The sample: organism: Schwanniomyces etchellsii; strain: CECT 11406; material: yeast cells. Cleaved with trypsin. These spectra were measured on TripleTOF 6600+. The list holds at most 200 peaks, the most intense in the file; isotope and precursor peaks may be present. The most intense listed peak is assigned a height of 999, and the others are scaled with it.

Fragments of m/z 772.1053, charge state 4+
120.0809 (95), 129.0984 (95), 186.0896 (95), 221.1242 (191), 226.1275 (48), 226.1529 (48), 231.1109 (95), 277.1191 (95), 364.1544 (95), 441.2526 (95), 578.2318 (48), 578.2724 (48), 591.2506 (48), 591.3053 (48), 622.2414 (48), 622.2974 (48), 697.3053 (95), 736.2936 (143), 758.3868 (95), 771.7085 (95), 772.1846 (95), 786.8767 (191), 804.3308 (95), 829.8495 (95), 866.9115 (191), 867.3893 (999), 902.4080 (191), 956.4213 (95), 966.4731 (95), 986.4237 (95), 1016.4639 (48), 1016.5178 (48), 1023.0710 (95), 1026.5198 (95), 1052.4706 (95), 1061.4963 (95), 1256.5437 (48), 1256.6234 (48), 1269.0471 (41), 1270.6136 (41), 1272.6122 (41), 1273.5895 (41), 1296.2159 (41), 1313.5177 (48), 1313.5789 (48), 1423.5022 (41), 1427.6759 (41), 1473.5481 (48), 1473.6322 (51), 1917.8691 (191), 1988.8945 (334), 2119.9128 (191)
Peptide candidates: {"TFEDFGGIVMANAC(cam)GPC(cam)IGQWDRQDIK": "90%"}
Observed mass: 3084.392 Da
Fragment matches: 120.08 is F immonium | 221.12 is a2 | 231.11 is b2-H2O | 277.12 is FE internal | 578.27 is y14+++ | 622.24 is b5-H2O | 736.29 is b7-H2O | 758.39 is y12++ | 786.88 is y13++ | 866.91 is y14++ | 867.39 is b8 | 902.41 is y15++ | 966.47 is b9 | 1917.87 is y16 | 1988.89 is y17 | 2119.91 is y18